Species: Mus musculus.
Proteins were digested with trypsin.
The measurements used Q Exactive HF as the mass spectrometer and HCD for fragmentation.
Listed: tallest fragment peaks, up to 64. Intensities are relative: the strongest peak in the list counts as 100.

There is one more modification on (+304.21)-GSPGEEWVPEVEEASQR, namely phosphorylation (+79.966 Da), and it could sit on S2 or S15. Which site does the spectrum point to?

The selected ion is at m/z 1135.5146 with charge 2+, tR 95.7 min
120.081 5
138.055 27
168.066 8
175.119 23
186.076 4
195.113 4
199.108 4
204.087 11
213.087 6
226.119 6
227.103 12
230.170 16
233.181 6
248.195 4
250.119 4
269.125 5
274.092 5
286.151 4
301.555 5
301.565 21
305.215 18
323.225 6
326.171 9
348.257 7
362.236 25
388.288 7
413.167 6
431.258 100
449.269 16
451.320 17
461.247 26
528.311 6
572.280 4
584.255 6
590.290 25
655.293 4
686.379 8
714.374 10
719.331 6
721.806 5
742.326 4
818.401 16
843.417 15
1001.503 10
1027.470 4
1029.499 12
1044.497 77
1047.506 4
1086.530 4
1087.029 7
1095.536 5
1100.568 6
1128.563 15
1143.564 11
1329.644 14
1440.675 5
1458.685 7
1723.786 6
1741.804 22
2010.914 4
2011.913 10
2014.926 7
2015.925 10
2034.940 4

It is S2, and not S15, that fits y4 at 461.247, y5 at 590.290 and y9 at 1044.497. Site: S2. Peptide: (+304.21)-GS(+79.97)PGEEWVPEVEEASQR.

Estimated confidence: probable
Explained peaks: 175.119 -> y1, 199.108 -> int(PE-CO), 227.103 -> int(PE), 286.151 -> y2-NH3, 305.215 -> cleaved tag, 326.171 -> int(VPE), 362.236 -> b1, 413.167 -> int(PGEE), 431.258 -> b2-H3PO4, 461.247 -> y4, 528.311 -> b3-H3PO4, 584.255 -> int(PEVEE), 590.290 -> y5, 655.293 -> int(PEVEEA), 714.374 -> b5-H3PO4, 719.331 -> y6, 818.401 -> y7, 843.417 -> b6-H3PO4, 1027.470 -> y9-NH3, 1029.499 -> b7-H3PO4, 1044.497 -> y9, 1086.530 -> prec-H3PO4++, 1087.029 -> prec-H3PO4++ M+1, 1128.563 -> b8-H3PO4, 1143.564 -> y10, 1329.644 -> y11, 1440.675 -> y12-H2O, 1458.685 -> y12, 1723.786 -> y15-H2O, 1741.804 -> y15